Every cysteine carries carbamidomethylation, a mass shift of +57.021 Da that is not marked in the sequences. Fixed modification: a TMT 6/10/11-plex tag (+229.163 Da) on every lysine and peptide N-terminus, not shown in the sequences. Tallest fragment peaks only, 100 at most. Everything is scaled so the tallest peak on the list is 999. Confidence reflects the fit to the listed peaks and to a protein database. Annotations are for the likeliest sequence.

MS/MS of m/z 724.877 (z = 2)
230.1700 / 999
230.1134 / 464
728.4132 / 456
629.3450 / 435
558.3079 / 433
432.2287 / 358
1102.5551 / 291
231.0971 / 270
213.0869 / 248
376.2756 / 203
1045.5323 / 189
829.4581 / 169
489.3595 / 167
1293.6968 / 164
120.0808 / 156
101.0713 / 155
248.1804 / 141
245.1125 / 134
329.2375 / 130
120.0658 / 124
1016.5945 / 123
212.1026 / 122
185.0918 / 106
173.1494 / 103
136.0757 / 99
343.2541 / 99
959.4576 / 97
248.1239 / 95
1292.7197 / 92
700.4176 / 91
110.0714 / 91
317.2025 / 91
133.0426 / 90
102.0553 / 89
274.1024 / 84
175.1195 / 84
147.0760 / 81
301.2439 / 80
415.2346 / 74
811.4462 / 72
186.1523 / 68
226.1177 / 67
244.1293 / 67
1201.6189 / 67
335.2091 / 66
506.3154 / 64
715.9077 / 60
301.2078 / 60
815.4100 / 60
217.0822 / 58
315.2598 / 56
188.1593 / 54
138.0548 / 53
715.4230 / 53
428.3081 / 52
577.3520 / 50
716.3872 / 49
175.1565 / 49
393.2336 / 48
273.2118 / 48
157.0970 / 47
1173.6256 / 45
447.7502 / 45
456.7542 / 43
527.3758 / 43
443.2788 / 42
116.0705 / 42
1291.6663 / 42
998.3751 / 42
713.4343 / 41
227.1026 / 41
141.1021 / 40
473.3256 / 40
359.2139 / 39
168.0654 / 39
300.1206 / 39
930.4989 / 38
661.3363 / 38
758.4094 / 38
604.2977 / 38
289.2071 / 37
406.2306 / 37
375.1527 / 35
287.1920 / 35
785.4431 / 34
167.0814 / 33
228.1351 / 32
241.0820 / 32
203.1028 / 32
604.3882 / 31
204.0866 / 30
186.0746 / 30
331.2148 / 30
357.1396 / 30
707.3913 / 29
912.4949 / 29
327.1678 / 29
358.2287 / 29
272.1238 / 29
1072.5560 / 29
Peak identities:
y1: 120.0658
y2: 248.1239
b1: 329.2375
b2: 443.2788
b3: 558.3079
b4: 629.3450
b5: 728.4132
b6: 829.4581
b7: 930.4989
b8: 1045.5323
b9: 1102.5551
b10: 1201.6189
y1-H2O: 102.0553
y2-H2O: 230.1134
y2-NH3: 231.0971
b6-H2O: 811.4462
b7-H2O: 912.4949
a1: 301.2439
a5: 700.4176
a10: 1173.6256
internal DGV: 272.1238
internal TDG: 274.1024
internal TTDG: 375.1527
immonium Q: 101.0713
intact tag: 230.1700
Candidate: VNDAVTTDGVQT
Match confidence: near certain
Not ruled out: none
Modified residues: only the fixed ones
Elemental formula: C57[13C]4H102N15[15N]O24
Calculated monoisotopic mass: 1447.7357 Da
Share of listed intensity explained: 48%
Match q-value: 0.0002
Observed mass: 1447.739 Da
Cleavage: one end was not made by the enzyme
Residues the ladder does not order: none

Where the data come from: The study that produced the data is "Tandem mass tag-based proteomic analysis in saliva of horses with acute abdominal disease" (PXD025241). The sample derives from Equus caballus. Sample details: material: saliva; mixed conditions: acute abdominal disease and healthy horses with pooled internal standard. Enzyme used for proteolysis: trypsin. Spectra from Q Exactive Plus.